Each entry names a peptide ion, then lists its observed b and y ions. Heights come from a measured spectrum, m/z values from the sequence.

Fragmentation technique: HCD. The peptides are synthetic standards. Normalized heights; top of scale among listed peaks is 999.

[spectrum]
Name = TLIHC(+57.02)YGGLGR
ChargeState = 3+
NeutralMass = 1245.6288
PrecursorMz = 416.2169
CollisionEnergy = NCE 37
M/Z	rel. int.	label
175.119	270	y1+
215.139	110	b2+
232.140	200	y2+
233.145	40	b4++
345.224	70	y3+
402.246	190	y4+
459.267	549	y5+
460.214	310	y8++
465.282	20	b4+
516.756	10	y9++
622.331	549	y6+
782.361	999	y7+
919.420	90	y8+

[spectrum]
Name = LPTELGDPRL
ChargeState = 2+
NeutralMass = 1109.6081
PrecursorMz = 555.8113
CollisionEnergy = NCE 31
M/Z	rel. int.	label
132.102	30	y1+
211.144	50	b2+
312.192	20	b3+
385.256	999	y3+
441.234	100	b4+
490.264	10	b9++
499.269	110	y9++
554.318	20	b5+
557.304	50	y5+
670.388	60	y6+
726.367	150	b7+
799.431	80	y7+
900.479	130	y8+
997.531	30	y9+

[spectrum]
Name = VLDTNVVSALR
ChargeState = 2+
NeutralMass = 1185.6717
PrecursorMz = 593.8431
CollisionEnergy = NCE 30
M/Z	rel. int.	label
213.160	350	b2+
328.187	150	b3+
429.234	60	b4+
446.272	20	y4+
543.277	70	b5+
544.309	20	y10++
545.341	639	y5+
642.346	50	b6+
644.409	260	y6+
758.452	270	y7+
859.500	290	y8+
974.527	999	y9+
1087.611	110	y10+

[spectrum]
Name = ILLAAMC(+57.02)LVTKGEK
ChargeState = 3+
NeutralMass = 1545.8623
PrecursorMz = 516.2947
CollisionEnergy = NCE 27
M/Z	rel. int.	label
147.113	20	y1+
227.175	250	b2+
333.177	20	y3+
340.259	30	b3+
467.755	30	y8++
533.275	70	y9++
562.320	40	y5+
568.794	200	y10++
604.312	360	y11++
660.854	999	y12++
717.396	230	y13++
774.472	40	y7+
934.503	60	y8+
1065.543	30	y9+
1136.580	30	y10+